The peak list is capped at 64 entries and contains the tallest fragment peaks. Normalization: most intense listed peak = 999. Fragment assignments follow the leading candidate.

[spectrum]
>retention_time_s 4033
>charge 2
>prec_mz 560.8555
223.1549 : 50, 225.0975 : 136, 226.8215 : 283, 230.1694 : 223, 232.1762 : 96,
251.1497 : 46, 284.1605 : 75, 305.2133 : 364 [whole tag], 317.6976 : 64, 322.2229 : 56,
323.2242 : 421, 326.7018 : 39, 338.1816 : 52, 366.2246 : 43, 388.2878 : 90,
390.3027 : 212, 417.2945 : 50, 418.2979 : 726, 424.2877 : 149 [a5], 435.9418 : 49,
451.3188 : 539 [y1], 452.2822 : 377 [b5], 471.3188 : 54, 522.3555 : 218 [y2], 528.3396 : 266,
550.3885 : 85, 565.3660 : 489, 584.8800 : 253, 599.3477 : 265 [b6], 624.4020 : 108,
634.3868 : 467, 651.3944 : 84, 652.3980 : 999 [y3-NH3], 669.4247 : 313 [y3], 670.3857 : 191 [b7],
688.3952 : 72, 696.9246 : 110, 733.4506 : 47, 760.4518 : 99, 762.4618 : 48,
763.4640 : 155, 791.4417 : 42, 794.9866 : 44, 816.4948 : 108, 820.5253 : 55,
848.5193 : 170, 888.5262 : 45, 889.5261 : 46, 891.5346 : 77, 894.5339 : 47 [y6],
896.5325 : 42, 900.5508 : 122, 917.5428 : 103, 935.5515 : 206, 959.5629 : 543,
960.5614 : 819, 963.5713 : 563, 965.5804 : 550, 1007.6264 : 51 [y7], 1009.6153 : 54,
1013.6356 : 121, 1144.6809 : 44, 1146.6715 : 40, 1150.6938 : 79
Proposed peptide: ILGAPFAK[+304.2071]
Confidence: 95%
PTMs: a TMTpro tag on K8 | Elemental formula: C48[13C]7H90N10[15N]2O12 | Monoisotopic mass: 1119.6977 Da | Cleavages seen: 5 of 7 | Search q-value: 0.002 | Protein match: Haem-binding uptake Tiki superfamily ChaN domain-containing protein (Bd2106, Q6MLA7) | Precursor neutral mass: 1119.696 Da | Stretches of unproven order: G3-P5

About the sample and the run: For digestion, trypsin was used. The mass spectrometer used for acquisition was Orbitrap Fusion Lumos.